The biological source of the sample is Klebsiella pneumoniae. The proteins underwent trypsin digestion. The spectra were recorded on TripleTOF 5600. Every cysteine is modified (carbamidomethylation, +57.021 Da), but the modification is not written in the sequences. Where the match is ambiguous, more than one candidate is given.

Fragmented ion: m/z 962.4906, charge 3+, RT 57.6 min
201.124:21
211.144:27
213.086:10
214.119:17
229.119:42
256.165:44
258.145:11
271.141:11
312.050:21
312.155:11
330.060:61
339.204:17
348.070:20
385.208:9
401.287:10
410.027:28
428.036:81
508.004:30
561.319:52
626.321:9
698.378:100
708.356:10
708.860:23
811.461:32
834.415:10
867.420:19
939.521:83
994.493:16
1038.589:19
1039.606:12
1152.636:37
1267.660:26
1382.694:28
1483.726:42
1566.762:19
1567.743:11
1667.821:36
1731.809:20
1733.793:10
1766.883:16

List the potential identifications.
* GVVETSLNVGVVTM[+15.9949]TDDNVQIHCLIR [99%]

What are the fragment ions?
- 201.124: SL internal
- 214.119: NV internal
- 229.119: VE internal
- 256.165: b3
- 271.141: NVG internal
- 385.208: b4
- 401.287: y3
- 561.319: y4
- 698.378: y5
- 811.461: y6
- 939.521: y7
- 1038.589: y8
- 1152.636: y9
- 1267.660: y10
- 1382.694: y11
- 1483.726: y12
- 1566.762: y13-CH4SO
- 1667.821: y14-CH4SO
- 1731.809: y14
- 1766.883: y15-CH4SO

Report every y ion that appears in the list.
y3, y4, y5, y6, y7, y8, y9, y10, y11, y12 and y14.